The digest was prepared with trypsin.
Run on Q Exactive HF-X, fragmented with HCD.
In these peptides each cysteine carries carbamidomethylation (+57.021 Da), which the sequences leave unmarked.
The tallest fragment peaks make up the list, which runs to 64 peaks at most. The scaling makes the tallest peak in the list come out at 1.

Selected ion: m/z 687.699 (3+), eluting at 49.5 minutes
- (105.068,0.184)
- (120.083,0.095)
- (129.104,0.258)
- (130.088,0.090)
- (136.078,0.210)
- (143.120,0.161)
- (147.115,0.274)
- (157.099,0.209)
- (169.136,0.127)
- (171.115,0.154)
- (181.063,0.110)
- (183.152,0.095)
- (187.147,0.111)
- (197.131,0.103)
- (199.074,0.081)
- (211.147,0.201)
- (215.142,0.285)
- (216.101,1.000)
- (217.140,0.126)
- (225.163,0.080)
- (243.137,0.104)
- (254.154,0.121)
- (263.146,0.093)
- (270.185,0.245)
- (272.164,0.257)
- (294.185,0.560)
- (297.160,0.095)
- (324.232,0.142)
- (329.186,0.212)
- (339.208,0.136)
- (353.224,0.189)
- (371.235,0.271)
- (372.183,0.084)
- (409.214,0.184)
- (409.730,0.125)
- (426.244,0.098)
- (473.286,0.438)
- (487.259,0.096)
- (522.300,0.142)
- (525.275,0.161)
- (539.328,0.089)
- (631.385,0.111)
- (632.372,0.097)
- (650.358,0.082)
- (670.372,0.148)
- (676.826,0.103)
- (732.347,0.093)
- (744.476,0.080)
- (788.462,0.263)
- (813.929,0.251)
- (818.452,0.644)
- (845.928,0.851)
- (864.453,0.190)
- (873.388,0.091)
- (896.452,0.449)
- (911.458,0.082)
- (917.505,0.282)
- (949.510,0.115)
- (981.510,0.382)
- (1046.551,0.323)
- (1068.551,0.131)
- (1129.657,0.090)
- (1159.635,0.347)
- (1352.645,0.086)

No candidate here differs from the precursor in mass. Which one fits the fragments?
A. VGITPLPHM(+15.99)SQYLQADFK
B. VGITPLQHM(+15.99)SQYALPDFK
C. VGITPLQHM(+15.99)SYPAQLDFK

Choose C, VGITPLQHM(+15.99)SYPAQLDFK. Matched b and y ions: 10 for A, 12 for B and 16 for C.

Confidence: 99%
Explained peaks: 120.083 -> Imm-F, 129.104 -> a2, 130.088 -> y1-17, 136.078 -> Imm-Y, 143.120 -> int GI-28, 147.115 -> y1, 157.099 -> b2, 171.115 -> int GI, 183.152 -> int PL-28, 187.147 -> int IT-28, 197.131 -> int IT-18, 211.147 -> int PL, 215.142 -> int IT, 254.154 -> int GIT-18, 270.185 -> b3, 272.164 -> int GIT, 294.185 -> y2, 297.160 -> int PAQ, 339.208 -> int PLQ, 353.224 -> b4-18, 371.235 -> b4, 409.214 -> y3, 409.730 -> y7^2+, 522.300 -> y4, 525.275 -> int PAQLD, 650.358 -> y5, 676.826 -> y11^2+, 732.347 -> y12-17^2+, 813.929 -> y14-64^2+, 818.452 -> y7, 845.928 -> y14^2+, 864.453 -> y15-64^2+, 896.452 -> y15^2+, 981.510 -> y8, 1068.551 -> y9, 1352.645 -> y11